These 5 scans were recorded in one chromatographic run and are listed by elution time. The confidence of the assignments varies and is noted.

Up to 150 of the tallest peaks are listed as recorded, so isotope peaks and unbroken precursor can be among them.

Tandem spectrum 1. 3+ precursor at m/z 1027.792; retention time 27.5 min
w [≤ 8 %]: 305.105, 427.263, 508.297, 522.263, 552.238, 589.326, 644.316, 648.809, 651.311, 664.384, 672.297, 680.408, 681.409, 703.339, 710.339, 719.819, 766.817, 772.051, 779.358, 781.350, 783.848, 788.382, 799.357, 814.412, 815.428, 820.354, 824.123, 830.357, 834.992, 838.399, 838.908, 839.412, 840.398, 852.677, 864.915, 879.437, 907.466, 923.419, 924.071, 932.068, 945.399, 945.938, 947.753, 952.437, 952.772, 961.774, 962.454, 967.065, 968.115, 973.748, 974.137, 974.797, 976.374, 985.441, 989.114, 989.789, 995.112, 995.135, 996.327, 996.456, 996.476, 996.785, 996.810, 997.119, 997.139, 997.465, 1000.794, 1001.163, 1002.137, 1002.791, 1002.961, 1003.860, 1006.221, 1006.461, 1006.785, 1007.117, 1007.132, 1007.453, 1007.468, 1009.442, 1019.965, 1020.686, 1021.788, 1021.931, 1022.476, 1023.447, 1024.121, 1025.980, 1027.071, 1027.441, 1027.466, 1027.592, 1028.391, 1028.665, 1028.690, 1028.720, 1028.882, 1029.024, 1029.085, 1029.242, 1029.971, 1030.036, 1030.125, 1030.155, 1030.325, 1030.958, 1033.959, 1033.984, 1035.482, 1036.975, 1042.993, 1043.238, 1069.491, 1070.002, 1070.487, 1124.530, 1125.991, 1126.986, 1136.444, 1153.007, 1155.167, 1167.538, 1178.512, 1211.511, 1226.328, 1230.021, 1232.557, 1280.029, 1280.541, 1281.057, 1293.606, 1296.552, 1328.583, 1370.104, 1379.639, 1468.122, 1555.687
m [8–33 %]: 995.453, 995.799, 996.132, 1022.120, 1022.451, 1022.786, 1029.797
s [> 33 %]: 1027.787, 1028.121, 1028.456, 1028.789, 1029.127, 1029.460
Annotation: 427.263 [b4], 522.263 [y4], 651.311 [y5], 779.358 [y6], 830.357 [b14^2+], 907.466 [y7], 945.399 [b8], 995.135 [parent-H3PO4^3+], 1006.461 [parent-CH4SO^3+], 1021.788 [parent-H2O^3+], 1022.120 [parent-H2O^3+ iso1], 1022.451 [parent-H2O^3+ iso2], 1022.786 [parent-H2O^3+ iso3], 1280.541 [b21^2+], 1293.606 [y10], 1468.122 [b24^2+]
Rank 1: EIAIVHS(ph)DAEKEQEEEEQKQEM(ox)EVK
P(correct): 90%
Mods: phosphorylation on S7 and oxidation on M22
Elemental formula: C124H202N33O54PS
Order taken from the database: E1-I4, V5-D8, A9-E14, E16-Q18, M22-V24

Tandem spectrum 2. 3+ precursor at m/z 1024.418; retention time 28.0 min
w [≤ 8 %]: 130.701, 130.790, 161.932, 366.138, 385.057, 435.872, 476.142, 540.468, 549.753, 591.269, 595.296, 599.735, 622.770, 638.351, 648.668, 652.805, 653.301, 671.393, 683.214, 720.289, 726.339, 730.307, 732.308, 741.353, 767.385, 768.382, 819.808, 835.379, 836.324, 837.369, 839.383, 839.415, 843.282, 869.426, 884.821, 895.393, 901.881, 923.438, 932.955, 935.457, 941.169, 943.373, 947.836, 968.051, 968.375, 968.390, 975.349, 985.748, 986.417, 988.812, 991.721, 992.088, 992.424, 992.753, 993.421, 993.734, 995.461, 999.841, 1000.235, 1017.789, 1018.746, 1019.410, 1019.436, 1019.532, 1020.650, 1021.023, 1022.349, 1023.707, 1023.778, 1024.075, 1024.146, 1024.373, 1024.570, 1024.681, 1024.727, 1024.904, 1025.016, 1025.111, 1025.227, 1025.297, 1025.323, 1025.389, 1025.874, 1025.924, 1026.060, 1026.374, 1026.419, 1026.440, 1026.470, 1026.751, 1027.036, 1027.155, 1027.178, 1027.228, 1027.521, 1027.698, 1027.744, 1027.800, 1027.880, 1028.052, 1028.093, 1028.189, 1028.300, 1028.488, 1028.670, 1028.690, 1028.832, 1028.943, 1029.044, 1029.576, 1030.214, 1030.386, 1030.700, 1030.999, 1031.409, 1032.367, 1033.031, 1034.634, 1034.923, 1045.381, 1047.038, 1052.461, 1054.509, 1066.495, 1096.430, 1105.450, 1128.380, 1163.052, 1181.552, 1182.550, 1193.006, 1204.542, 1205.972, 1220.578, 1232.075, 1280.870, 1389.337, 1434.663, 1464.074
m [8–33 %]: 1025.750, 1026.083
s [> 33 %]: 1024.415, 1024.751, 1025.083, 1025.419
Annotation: 549.753 [y9^2+], 591.269 [y10-H3PO4^2+], 638.351 [y5], 652.805 [b13^2+], 653.301 [b13^2+ iso1], 767.385 [y6], 819.808 [y13^2+], 869.426 [b9], 1018.746 [parent-NH3^3+], 1024.415 [parent^3+], 1054.509 [b11], 1205.972 [y20-H2O^2+]
Rank 1: GLMAGGRPEGQYSEDEDT(ph)DTDEYKEAK
P(correct): 65%
Could also be: GLMAGGRPEGQYSEDEDTDT(ph)DEYKEAK 15%

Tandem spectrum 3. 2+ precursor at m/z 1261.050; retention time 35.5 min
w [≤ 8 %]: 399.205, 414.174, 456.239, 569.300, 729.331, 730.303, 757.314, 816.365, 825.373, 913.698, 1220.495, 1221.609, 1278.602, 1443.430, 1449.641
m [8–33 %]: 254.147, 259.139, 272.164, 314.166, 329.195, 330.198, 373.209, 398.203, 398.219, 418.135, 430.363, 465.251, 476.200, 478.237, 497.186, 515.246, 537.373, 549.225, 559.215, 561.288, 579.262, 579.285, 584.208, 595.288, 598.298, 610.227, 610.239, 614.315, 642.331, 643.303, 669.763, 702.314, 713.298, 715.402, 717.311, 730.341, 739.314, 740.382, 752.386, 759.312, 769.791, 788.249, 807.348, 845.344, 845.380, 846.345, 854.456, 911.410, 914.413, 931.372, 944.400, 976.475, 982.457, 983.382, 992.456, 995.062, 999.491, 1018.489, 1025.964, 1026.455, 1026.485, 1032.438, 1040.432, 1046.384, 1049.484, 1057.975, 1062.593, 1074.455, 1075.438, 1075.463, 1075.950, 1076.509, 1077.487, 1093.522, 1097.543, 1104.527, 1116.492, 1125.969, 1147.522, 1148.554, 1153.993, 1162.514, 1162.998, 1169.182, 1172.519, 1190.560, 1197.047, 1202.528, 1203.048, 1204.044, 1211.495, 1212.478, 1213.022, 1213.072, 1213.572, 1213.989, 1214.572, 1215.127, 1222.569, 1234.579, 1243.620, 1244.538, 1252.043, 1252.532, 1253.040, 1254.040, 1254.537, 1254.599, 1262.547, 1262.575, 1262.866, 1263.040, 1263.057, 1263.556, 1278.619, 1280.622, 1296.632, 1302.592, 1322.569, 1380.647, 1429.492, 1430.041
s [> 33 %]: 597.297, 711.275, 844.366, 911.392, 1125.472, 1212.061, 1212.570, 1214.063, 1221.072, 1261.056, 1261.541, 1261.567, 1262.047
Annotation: 254.147 [b3-H2O], 272.164 [b3], 329.195 [y3], 373.209 [b4], 398.219 [y4-H3PO4], 569.300 [a6], 579.285 [b6-H2O], 597.297 [b6], 598.298 [b6 iso1], 610.239 [y6], 711.275 [y7], 729.331 [a7], 730.303 [y14-H2O^2+], 739.314 [y14^2+], 757.314 [b7], 807.348 [y8-NH3], 816.365 [a8], 844.366 [b8], 911.392 [y9], 931.372 [b9], 976.475 [y10-H3PO4], 982.457 [y19-H3PO4^2+], 1025.964 [y20-H3PO4^2+], 1026.485 [b10-H2O], 1074.455 [y10], 1075.463 [y10 iso1], 1076.509 [y21-H3PO4^2+], 1104.527 [y11-H3PO4], 1116.492 [y21-H2O^2+], 1125.472 [y21^2+], 1125.969 [y21^2+ iso1], 1202.528 [y11], 1212.061 [parent-H3PO4^2+], 1212.570 [parent-H3PO4^2+ iso1], 1213.072 [parent-H3PO4^2+ iso2], 1213.572 [parent-H3PO4^2+ iso3], 1252.043 [parent-H2O^2+], 1261.056 [parent^2+], 1261.567 [parent^2+ iso1], 1278.619 [y13-H3PO4]
Rank 1: GTLTSHC(cam)SSLTSSQYSLTGGS(ph)PGR
P(correct): 98%
Mods: carbamidomethylation on C7 and phosphorylation on S21
Elemental formula: C99H162N31O42PS
Order taken from the database: G1-L3, S5-H6, T11-S13, S16-L17, G19-S21, P22-R24

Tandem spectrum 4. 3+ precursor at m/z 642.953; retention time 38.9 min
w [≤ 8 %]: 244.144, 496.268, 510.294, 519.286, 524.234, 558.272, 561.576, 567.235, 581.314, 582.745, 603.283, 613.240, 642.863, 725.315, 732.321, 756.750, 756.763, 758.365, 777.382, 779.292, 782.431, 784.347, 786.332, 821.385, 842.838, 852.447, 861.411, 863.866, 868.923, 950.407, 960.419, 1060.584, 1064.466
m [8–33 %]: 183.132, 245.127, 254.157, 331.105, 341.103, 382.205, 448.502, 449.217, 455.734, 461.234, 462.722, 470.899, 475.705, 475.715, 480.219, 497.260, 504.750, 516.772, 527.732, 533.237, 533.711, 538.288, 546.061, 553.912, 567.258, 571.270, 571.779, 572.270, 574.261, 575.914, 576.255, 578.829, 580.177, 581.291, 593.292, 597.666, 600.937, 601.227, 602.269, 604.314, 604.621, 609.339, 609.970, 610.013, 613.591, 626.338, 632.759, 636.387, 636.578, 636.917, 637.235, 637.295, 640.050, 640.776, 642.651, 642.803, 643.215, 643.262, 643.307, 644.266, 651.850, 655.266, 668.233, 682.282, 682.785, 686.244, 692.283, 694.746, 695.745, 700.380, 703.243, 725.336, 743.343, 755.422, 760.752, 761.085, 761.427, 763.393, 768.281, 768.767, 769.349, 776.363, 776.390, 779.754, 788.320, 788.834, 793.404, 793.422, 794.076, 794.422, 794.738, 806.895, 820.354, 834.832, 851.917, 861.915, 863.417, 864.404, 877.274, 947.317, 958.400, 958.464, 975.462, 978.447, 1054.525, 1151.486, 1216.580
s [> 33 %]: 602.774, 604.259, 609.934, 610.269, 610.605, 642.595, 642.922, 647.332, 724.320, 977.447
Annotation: 475.715 [b8^2+], 480.219 [y8-H2O^2+], 567.258 [b10-H2O^2+], 576.255 [y14^3+], 602.269 [y10^2+], 626.338 [b6-H3PO4], 637.295 [parent-NH3^3+], 640.776 [b11^2+], 647.332 [y5], 682.282 [b12-H2O^2+], 682.785 [b12-H2O^2+ iso1], 724.320 [b6], 758.365 [y6-H2O], 776.390 [y6], 821.385 [b7], 852.447 [b8-H3PO4], 863.417 [y7], 863.866 [y14^2+], 950.407 [b8], 960.419 [y8-NH3], 977.447 [y8], 978.447 [y8 iso1], 1064.466 [b9], 1151.486 [b10]
Rank 1: SLKS(ph)LDPENSETELER
P(correct): 45%
Could also be: S(ph)LKSLDPENSETELER 45%

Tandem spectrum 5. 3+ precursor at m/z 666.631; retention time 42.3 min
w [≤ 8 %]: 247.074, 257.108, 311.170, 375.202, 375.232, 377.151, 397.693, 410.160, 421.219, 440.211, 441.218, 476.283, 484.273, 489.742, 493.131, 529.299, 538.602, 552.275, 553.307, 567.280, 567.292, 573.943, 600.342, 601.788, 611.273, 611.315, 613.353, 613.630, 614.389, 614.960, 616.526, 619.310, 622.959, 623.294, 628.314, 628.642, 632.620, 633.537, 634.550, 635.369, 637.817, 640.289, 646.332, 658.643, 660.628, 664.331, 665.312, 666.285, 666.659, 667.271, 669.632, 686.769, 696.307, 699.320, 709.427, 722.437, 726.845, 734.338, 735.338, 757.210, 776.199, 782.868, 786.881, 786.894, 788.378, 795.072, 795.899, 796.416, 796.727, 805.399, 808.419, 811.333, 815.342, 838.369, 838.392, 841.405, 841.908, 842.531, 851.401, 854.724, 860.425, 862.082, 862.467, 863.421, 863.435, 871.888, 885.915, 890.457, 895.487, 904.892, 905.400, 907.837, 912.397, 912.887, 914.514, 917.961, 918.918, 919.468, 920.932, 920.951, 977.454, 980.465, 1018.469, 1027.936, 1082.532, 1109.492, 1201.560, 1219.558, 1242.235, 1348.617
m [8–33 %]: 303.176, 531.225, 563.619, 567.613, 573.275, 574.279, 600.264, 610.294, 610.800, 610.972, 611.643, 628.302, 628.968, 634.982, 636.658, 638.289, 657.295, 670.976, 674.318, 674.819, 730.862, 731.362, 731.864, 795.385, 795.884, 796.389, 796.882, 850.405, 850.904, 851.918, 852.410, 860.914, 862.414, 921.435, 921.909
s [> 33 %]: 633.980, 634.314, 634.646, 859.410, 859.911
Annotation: 311.170 [b3-H3PO4], 375.232 [y3], 440.211 [b4-H3PO4], 484.273 [internal IQEI], 553.307 [b5-H3PO4], 573.275 [y14^3+], 601.788 [y10-NH3^2+], 610.294 [y10^2+], 610.800 [y10^2+ iso1], 610.972 [y15^3+], 619.310 [y5], 633.980 [parent-H3PO4^3+], 634.314 [parent-H3PO4^3+ iso1], 634.646 [parent-H3PO4^3+ iso2], 634.982 [parent-H3PO4^3+ iso3], 660.628 [parent-H2O^3+], 674.318 [y11^2+], 674.819 [y11^2+ iso1], 730.862 [y12^2+], 731.362 [y12^2+ iso1], 731.864 [y12^2+ iso2], 734.338 [y6], 735.338 [y6 iso1], 786.881 [y13-NH3^2+], 795.385 [y13^2+], 795.884 [y13^2+ iso1], 796.389 [y13^2+ iso2], 850.405 [y14-H2O^2+], 850.904 [y14-NH3^2+], 851.401 [y14-NH3^2+ iso1], 859.410 [y14^2+], 859.911 [y14^2+ iso1], 862.414 [y7], 863.421 [y7 iso1], 912.397 [b15^2+], 977.454 [y8], 1201.560 [y10-H2O], 1219.558 [y10]
Rank 1: S(ph)IQEIQELDKDDESLR
P(correct): 99%
Mods: phosphorylation on S1
Elemental formula: C79H133N22O36P
Order taken from the database: E7-L8, D12-E13, S14-L15

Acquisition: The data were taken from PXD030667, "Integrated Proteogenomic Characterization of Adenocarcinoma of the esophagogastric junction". This sample is of Homo sapiens origin. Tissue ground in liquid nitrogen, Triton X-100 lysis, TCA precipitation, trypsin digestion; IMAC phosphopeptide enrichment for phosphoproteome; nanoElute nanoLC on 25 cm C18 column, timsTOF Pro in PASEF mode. The protein sample was treated with trypsin for digestion.